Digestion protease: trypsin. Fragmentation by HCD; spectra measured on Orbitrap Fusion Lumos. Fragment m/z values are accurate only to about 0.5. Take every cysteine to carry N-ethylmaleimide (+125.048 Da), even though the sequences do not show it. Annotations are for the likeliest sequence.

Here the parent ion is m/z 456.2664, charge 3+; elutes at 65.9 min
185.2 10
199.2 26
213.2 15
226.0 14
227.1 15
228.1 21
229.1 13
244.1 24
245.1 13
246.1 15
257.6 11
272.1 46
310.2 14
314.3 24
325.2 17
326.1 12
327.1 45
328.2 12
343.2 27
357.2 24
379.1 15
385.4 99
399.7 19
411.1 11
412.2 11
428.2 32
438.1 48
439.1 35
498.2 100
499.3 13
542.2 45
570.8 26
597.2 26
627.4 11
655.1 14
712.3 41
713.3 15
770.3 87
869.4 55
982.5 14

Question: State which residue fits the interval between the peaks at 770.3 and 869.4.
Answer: The two peaks differ by 99.1; this matches valine (V), residue mass 99.1.

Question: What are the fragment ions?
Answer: 272.1 = y2; 498.2 = y4; 712.3 = y6; 357.2 = y6 2+; 627.4 = y10 2+; 379.1 = b3; 542.2 = b4; 770.3 = b6; 869.4 = b7; 982.5 = b8; 385.4 = y3 or b6 2+; 597.2 = b10 2+ or y5; 499.3 = y4 13C; 713.3 = y6 13C

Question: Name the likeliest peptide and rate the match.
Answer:
1. LHQYIDVLIPR - 99%

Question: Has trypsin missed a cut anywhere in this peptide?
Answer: Missed cleavages: none.

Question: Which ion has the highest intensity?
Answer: m/z 498.2 represents y4, namely the last 4 residues (LIPR), charge 1+.